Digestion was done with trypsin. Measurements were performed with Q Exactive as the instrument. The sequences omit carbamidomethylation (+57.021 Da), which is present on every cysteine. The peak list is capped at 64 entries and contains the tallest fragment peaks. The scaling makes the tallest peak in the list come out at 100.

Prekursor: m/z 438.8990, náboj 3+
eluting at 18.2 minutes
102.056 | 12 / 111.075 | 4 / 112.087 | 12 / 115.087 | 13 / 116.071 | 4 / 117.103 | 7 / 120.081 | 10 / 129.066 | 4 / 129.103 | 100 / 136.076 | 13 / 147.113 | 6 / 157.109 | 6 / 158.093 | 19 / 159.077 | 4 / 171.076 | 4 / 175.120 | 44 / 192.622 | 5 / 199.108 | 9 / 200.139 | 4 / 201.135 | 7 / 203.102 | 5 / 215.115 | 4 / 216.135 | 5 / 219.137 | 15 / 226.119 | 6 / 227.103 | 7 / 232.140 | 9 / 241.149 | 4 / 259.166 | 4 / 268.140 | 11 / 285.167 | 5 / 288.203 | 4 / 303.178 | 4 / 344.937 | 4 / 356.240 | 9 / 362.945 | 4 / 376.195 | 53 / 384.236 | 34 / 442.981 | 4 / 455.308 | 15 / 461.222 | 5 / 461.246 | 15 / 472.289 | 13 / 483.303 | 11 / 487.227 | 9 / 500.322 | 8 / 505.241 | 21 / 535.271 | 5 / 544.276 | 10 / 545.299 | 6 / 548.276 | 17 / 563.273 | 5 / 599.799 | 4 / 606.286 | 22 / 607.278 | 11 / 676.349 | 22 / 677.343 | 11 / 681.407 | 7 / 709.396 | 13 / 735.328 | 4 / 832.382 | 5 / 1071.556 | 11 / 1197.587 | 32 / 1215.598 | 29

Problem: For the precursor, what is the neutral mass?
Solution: The neutral mass is 1313.675 Da, from (m/z − 1.00728) × 3.

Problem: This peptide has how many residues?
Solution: Peptide length = 12 residues.

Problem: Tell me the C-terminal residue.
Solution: Arginine, i.e. R.

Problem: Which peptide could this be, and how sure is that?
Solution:
- VQRVPETEGSGR, very high

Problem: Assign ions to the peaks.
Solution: 376.195 is y4, 175.120 is y1, 384.236 is b3, 1197.587 is y11-H2O, 1215.598 is y11, 606.286 is y6, 505.241 is y5, 158.093 is y1-NH3, 461.246 is b8-H2O++, 455.308 is a4, 709.396 is b6, 112.087 is imm. R-NH3, 102.056 is imm. E, 483.303 is b4, 544.276 is y10++, 232.140 is y2, 199.108 is int. PE-CO, 356.240 is a3, 487.227 is y5-H2O, 227.103 is int. PE, 681.407 is a6, 157.109 is y1-H2O, 832.382 is y8, 192.622 is b3++, 285.167 is int. QR, 535.271 is y10-H2O++, 599.799 is y11-NH3++, 215.115 is y2-NH3, 735.328 is y7, 200.139 is a2

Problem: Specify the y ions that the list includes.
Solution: y1, y2, y4, y5, y6, y7, y8, y10 and y11.